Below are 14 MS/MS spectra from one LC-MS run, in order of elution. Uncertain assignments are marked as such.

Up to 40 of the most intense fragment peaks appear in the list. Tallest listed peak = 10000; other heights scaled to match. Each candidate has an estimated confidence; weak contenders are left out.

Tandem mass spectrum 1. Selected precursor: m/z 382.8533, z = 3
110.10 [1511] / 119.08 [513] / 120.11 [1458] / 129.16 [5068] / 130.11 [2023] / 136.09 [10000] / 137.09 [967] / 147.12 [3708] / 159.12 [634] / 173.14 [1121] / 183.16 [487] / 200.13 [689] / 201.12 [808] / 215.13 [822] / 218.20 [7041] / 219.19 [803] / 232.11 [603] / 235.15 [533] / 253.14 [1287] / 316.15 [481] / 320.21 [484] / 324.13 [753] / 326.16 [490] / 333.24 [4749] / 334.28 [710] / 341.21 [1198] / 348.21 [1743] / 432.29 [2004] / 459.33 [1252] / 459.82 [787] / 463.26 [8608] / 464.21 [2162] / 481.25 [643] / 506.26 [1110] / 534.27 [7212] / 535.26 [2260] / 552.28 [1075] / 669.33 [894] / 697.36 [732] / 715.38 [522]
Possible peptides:
* EVHDAYVDAK - 0.99
Fragment matches: {"immonium H": 110.10, "y1-H2O": 129.16, "immonium Y": 136.09, "y1": 147.12, "y2-H2O": 200.13, "a2 or y2-NH3": 201.12, "y2": 218.20, "y3-NH3": 316.15, "y3": 333.24, "b3-H2O": 348.21, "y4": 432.29, "y8²⁺": 459.82, "b4-H2O": 463.26, "b4-H2O isotope": 464.21, "b4": 481.25, "b5-H2O": 534.27, "b5-H2O isotope": 535.26, "b5": 552.28, "b6-H2O": 697.36, "b6": 715.38}

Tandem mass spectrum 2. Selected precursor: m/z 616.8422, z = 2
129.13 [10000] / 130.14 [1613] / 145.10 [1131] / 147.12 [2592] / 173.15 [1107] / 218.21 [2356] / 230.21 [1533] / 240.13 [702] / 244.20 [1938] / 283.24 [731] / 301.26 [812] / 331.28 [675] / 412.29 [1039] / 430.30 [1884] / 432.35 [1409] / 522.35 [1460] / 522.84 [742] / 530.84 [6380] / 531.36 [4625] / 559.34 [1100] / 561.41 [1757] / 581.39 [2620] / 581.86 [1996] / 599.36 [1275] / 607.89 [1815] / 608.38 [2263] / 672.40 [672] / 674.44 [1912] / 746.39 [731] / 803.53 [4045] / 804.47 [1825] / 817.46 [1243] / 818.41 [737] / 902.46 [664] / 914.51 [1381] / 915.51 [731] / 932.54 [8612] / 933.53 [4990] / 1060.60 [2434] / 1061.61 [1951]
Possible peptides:
* ATKEEIETLAK - 0.99
Fragment matches: {"y1-H2O": 129.13, "a2": 145.10, "y1": 147.12, "b2": 173.15, "y2": 218.21, "b3-H2O": 283.24, "b3": 301.26, "y3": 331.28, "b4-H2O": 412.29, "b4": 430.30, "y4": 432.35, "y9²⁺": 530.84, "b5": 559.34, "y5": 561.41, "y10²⁺": 581.39, "p-H2O²⁺": 607.89, "b6": 672.40, "y6": 674.44, "y7": 803.53, "y7 isotope": 804.47, "b8": 902.46, "y8-H2O": 914.51, "y8": 932.54, "y8 isotope": 933.53, "y9": 1060.60, "y9 isotope": 1061.61}

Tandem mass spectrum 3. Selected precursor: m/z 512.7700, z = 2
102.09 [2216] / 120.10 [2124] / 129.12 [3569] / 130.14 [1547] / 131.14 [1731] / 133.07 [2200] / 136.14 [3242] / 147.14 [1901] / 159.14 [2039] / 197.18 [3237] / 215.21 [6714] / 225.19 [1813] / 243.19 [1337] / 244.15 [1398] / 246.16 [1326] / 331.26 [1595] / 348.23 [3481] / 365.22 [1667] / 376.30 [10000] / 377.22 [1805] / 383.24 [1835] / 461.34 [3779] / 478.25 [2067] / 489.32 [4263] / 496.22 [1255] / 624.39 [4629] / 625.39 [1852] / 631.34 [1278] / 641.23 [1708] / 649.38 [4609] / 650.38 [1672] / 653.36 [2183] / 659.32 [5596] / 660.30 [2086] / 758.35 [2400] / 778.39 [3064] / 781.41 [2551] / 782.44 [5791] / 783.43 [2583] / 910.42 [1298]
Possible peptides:
* ELGTYINSK - 0.99
Fragment matches: {"a1": 102.09, "y1-H2O": 129.12, "immonium Y": 136.14, "y1": 147.14, "a2": 215.21, "b2-H2O": 225.19, "b2": 243.19, "y3-NH3": 331.26, "y3": 348.23, "b4-H2O": 383.24, "y4": 461.34, "y5": 624.39, "y5 isotope": 625.39, "y7": 782.44, "y7 isotope": 783.43}

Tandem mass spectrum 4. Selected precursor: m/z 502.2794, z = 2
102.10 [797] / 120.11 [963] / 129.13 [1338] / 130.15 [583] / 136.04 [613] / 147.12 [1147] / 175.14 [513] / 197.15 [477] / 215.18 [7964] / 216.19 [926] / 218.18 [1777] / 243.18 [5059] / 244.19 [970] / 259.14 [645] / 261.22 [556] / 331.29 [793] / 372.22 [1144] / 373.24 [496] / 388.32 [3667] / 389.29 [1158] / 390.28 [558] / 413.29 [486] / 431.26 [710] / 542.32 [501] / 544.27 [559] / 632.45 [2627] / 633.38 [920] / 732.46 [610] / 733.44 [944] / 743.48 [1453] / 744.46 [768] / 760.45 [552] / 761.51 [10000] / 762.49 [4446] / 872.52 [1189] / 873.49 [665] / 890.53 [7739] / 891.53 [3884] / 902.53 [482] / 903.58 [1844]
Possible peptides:
* IEEMIGLAK - 0.99
Fragment matches: {"y1-H2O": 129.13, "y1": 147.12, "a2": 215.18, "y2": 218.18, "b2": 243.18, "y3": 331.29, "b3": 372.22, "y4": 388.32, "y4 isotope": 389.29, "y6": 632.45, "y6 isotope": 633.38, "y7-H2O": 743.48, "y7": 761.51, "y7 isotope": 762.49, "y8-H2O": 872.52, "y8": 890.53, "y8 isotope": 891.53}

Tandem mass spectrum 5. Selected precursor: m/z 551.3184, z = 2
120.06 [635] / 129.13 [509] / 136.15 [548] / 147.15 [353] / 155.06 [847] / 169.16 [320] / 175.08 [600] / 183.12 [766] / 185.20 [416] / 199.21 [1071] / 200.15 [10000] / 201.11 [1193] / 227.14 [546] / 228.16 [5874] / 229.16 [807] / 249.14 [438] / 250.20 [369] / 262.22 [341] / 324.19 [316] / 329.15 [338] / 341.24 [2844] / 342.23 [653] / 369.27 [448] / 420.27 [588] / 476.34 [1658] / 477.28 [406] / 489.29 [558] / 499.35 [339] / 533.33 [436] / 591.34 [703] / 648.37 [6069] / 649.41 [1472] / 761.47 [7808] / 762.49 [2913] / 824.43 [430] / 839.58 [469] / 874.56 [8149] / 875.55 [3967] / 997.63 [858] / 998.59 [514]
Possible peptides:
* NIIIGDTISR - 0.99
Fragment matches: {"y1": 175.08, "a2": 200.15, "b2": 228.16, "y2": 262.22, "b3-NH3": 324.19, "b3": 341.24, "y4": 476.34, "y4 isotope": 477.28, "y5": 591.34, "y6": 648.37, "y6 isotope": 649.41, "y7": 761.47, "y7 isotope": 762.49, "y8": 874.56, "y8 isotope": 875.55}

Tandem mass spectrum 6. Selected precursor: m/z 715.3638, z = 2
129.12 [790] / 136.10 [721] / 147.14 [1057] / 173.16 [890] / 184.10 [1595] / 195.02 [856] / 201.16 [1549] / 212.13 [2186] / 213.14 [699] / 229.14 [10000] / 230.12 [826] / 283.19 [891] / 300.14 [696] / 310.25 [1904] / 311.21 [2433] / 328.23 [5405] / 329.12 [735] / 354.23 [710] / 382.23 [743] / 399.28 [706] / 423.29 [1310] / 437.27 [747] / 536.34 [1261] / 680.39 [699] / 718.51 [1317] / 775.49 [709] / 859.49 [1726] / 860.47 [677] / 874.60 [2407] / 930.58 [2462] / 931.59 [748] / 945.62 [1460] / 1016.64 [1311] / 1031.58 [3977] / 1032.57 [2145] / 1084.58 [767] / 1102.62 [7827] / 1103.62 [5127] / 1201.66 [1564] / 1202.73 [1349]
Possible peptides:
* NNVATAC[Carbamidomethyl]YLIYK - 0.99
Fragment matches: {"y1-H2O": 129.12, "immonium Y": 136.10, "y1": 147.14, "a2": 201.16, "b2-NH3": 212.13, "b2": 229.14, "a3": 300.14, "y2": 310.25, "b3-NH3": 311.21, "b3": 328.23, "b4-NH3": 382.23, "b4": 399.28, "y3": 423.29, "y4": 536.34, "y6": 859.49, "y6 isotope": 860.47, "y7": 930.58, "y7 isotope": 931.59, "y8": 1031.58, "y8 isotope": 1032.57, "y9-H2O": 1084.58, "y9": 1102.62, "y9 isotope": 1103.62, "y10": 1201.66, "y10 isotope": 1202.73}

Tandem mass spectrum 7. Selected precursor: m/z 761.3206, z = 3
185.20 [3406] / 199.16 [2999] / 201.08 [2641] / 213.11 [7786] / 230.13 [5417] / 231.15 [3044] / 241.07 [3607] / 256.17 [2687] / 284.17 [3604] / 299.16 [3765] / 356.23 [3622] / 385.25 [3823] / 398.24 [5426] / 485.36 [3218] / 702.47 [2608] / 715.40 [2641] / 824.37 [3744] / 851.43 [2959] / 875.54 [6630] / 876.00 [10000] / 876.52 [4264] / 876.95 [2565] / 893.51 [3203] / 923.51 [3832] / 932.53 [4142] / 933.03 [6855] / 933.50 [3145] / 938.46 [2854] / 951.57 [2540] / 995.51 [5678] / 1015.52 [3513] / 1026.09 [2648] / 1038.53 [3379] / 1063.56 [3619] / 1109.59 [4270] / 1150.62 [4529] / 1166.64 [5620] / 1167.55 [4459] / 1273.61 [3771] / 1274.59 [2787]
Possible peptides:
* EEDPDFYLDYGSDTSYHTK - 0.90
Fragment matches: {"y3": 385.25, "b6-H2O": 715.40, "b14²⁺": 824.37, "y7": 851.43, "y8": 938.46, "y9": 995.51, "y11": 1273.61, "y11 isotope": 1274.59}

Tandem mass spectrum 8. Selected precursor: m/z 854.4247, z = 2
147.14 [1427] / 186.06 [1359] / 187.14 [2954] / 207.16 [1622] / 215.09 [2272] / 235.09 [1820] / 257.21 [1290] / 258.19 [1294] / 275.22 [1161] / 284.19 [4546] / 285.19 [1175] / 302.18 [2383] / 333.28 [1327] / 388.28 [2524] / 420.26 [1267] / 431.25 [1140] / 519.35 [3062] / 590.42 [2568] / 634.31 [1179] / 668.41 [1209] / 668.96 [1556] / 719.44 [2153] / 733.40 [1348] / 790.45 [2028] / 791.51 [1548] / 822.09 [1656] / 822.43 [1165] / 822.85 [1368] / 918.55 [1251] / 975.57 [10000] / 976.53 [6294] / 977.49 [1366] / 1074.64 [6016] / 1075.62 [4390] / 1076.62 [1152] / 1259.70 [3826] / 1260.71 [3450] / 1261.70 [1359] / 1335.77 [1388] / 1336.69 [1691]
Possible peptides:
* DVSFGQVGQAEAMIQK - 0.99
Fragment matches: {"y1": 147.14, "a2": 187.14, "b2": 215.09, "y2-H2O": 257.21, "y2-NH3": 258.19, "y2": 275.22, "b3-H2O": 284.19, "b3": 302.18, "y3": 388.28, "b4-H2O": 431.25, "y4": 519.35, "y5": 590.42, "b6": 634.31, "y6": 719.44, "b7": 733.40, "y7 or b8": 790.45, "y8": 918.55, "y9": 975.57, "y9 isotope": 976.53, "y10": 1074.64, "y10 isotope": 1075.62, "y12": 1259.70, "y12 isotope": 1260.71}

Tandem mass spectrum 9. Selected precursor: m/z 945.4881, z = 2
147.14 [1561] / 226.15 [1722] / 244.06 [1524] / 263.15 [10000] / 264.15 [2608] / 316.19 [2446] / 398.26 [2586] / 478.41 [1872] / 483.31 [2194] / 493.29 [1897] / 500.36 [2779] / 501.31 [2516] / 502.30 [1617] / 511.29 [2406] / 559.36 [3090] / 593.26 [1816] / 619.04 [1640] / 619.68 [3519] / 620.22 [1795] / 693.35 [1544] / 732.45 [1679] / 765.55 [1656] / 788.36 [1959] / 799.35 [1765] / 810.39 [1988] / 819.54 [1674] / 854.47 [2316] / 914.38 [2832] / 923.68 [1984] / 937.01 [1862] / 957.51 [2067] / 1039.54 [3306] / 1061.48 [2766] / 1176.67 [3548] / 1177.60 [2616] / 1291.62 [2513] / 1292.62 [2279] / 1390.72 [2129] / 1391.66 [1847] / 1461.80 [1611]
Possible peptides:
* ALMLAVDHGYFLGPTER - 0.99
Fragment matches: {"b3": 316.19, "b5": 500.36, "y4": 502.30, "y9-H2O²⁺": 511.29, "y5": 559.36, "y7": 819.54, "y9": 1039.54, "y10": 1176.67, "y10 isotope": 1177.60, "y11": 1291.62, "y11 isotope": 1292.62, "y12": 1390.72, "y12 isotope": 1391.66, "y13": 1461.80}

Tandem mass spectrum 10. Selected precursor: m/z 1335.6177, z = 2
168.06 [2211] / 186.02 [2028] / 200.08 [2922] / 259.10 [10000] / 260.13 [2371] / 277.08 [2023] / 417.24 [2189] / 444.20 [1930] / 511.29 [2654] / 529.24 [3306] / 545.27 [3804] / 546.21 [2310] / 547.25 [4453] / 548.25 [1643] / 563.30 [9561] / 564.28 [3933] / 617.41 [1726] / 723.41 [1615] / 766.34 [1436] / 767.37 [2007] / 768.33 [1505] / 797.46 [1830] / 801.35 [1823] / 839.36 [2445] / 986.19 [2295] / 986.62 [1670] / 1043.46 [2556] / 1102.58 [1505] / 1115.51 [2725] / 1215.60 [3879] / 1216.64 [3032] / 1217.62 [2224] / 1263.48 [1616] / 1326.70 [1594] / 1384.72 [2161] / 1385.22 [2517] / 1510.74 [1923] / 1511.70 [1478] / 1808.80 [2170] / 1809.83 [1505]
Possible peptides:
* AEGLTLYNPESYTEHEIDFENAK - 0.60
Fragment matches: {"y2-H2O": 200.08, "a5 or y4-NH3": 444.20, "y6": 723.41, "y17²⁺": 1043.46, "y9": 1102.58, "p-H2O²⁺": 1326.70, "y15": 1808.80, "y15 isotope": 1809.83}

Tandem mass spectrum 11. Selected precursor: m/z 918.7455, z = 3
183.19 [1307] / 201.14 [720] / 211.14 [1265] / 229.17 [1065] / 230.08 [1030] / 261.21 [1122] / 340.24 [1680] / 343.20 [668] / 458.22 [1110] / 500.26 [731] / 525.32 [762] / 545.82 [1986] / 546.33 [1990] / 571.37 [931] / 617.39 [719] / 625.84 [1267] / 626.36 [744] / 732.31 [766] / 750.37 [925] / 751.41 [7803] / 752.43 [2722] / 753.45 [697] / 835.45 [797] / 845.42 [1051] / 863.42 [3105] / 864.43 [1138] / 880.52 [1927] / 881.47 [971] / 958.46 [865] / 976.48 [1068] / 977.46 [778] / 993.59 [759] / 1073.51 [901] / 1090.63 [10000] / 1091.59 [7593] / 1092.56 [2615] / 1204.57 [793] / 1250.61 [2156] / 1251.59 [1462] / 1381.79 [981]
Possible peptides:
* LDSDM[Oxidation]DGILDINDAC[Carbamidomethyl]PLEPETYNK - 0.99
Fragment matches: {"a2": 201.14, "b2-H2O": 211.14, "b2": 229.17, "y2": 261.21, "y4": 525.32, "y9²⁺": 545.82, "y10²⁺": 625.84, "b7-H2O": 732.31, "b7": 750.37, "y6": 751.41, "y6 isotope": 752.43, "a8": 835.45, "b8-H2O": 845.42, "b8": 863.42, "b8 isotope": 864.43, "y7": 880.52, "b9-H2O": 958.46, "b9": 976.48, "b9 isotope": 977.46, "y8": 993.59, "b10-H2O": 1073.51, "y9": 1090.63, "b11": 1204.57, "y10": 1250.61, "y10 isotope": 1251.59}

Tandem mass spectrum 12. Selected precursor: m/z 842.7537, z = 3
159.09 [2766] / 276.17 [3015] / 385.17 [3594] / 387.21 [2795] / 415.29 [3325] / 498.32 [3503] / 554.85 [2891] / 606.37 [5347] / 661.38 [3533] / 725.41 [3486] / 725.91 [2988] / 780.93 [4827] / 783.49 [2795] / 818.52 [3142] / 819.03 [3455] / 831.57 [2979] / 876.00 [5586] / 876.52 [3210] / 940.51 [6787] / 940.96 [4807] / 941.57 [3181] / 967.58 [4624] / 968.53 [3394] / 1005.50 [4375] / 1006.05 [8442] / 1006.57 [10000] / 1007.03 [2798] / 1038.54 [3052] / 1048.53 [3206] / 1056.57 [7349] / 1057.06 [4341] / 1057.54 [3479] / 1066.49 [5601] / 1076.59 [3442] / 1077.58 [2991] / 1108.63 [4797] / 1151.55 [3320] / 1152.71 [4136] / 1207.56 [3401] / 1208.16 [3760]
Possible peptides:
* IGDETMEDADLAINAHAVLSAIEK - 0.90
Fragment matches: {"y2": 276.17, "a4": 387.21, "b4": 415.29, "y14²⁺": 725.41, "y16²⁺": 818.52, "y17²⁺": 876.00, "y18²⁺": 940.51, "y9": 967.58, "y9 isotope": 968.53, "y19²⁺": 1006.05, "y10": 1038.54, "y20²⁺": 1056.57, "y11": 1152.71, "y23²⁺": 1207.56}

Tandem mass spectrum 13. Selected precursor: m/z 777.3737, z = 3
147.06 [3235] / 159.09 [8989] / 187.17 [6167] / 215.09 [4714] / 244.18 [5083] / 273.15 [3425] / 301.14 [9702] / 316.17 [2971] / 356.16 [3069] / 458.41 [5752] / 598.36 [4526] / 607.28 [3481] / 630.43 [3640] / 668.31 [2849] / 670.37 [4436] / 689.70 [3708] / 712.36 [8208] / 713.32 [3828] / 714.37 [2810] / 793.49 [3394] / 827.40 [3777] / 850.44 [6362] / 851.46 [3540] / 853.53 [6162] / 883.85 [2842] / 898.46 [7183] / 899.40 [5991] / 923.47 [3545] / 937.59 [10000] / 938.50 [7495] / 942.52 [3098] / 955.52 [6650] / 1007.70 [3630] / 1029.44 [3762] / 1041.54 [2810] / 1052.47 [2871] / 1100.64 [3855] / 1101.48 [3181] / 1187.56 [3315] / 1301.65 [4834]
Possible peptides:
* HYPSINWMNSYSGYLADIAK - 0.99
Fragment matches: {"y1": 147.06, "immonium W": 159.09, "a2": 273.15, "b2": 301.14, "y6²⁺": 316.17, "b5": 598.36, "y6": 630.43, "b6": 712.36, "b6 isotope": 713.32, "y7": 793.49, "y8": 850.44, "y8 isotope": 851.46, "b7": 898.46, "y16²⁺": 923.47, "y9": 937.59, "y9 isotope": 938.50, "b8": 1029.44, "y10": 1100.64, "y10 isotope": 1101.48, "y11": 1187.56, "y12": 1301.65}

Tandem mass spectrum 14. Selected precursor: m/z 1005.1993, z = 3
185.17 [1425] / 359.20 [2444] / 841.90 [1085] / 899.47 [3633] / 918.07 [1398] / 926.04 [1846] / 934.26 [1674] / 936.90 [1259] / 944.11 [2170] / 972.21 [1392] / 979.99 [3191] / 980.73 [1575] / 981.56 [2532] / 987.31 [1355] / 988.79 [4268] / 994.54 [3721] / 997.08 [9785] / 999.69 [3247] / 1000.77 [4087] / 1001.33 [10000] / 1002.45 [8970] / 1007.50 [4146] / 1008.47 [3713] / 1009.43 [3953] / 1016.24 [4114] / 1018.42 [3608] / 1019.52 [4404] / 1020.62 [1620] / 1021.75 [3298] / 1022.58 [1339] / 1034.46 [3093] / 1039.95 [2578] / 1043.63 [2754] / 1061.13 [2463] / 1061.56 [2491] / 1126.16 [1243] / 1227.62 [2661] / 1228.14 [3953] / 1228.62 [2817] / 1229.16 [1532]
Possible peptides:
* LVSFLGFEPITLEQSLDHATETILPDK - 0.60
Fragment matches: {"a2": 185.17, "y3": 359.20, "y9": 987.31, "y19²⁺": 1061.13, "y22²⁺": 1227.62}

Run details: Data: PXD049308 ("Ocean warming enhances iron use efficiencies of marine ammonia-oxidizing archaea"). Source organism: Nitrosopumilus maritimus SCM1. The study asks how growth temperature and iron availability interact to shape iron requirements and iron use efficiency in the marine ammonia-oxidizing archaeon Nitrosopumilus maritimus SCM1. Cultures were grown at 23, 27 and 32 °C under low-iron (250 nM) and high-iron (1.25 µM) conditions, and whole-cell proteomes were compared. Experimental condition: strain: SCM1; material: whole cells; medium: trace metal clean medium with 1 mM ammonia. Protease for the digest: trypsin. Note that the instrument was Orbitrap Fusion. MS2 resolution: low (0.5 m/z tolerance).